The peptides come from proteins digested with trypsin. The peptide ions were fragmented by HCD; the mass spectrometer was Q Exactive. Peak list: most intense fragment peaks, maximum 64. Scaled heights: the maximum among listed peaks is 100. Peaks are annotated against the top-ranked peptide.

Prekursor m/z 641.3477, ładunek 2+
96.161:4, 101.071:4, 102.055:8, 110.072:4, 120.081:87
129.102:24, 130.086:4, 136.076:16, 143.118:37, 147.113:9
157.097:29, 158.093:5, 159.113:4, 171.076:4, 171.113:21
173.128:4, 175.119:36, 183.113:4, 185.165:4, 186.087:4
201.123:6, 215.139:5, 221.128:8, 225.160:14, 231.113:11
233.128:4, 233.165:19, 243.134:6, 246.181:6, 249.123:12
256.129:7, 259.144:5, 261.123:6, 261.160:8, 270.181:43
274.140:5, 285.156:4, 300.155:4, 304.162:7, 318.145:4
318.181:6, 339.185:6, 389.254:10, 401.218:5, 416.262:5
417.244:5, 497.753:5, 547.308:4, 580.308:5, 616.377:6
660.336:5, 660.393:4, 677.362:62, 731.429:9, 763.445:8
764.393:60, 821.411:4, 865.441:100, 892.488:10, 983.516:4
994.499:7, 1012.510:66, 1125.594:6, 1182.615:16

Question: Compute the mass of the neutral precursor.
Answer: It is 1280.681 Da, since (m/z − 1.00728) × 2 gives that value.

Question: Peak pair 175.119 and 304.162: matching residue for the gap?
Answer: Difference 129.043, in line with glutamate (E) (residue mass 129.043).

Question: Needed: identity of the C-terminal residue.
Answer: Arginine (R)

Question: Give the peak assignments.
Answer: 175.119: y1 | 304.162: y2 | 580.308: y4 | 677.362: y5 | 339.185: y5(2+) | 764.393: y6 | 1012.510: y8 | 1125.594: y9 | 1182.615: y10 | 157.097: b2 | 270.181: b3 | 865.441: b8 | 158.093: y1-NH3 | 660.336: y5-NH3 | 994.499: y8-H2O | 497.753: y8-H2O(2+) | 129.102: a2 | 143.118: GL-CO internal | 171.113: GL internal | 215.139: LE-CO internal | 221.128: FT-CO internal | 231.113: FT-H2O internal | 233.128: PY-CO internal | 233.165: LF-CO internal | 243.134: LE internal | 249.123: FT internal | 261.123: PY internal | 261.160: LF internal | 318.181: GLF internal | 102.055: imm. E | 120.081: imm. F | 136.076: imm. Y

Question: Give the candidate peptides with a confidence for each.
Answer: VGLFTSPYLER
Confidence: very high, 99%

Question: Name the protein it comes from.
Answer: Dihydrofolate synthase/folylpolyglutamate synthase (SAMN05660923_02245, A0A1H3BCX9, Tepidimicrobium xylanilyticum), residues 68 to 78.

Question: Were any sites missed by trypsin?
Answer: No missed sites.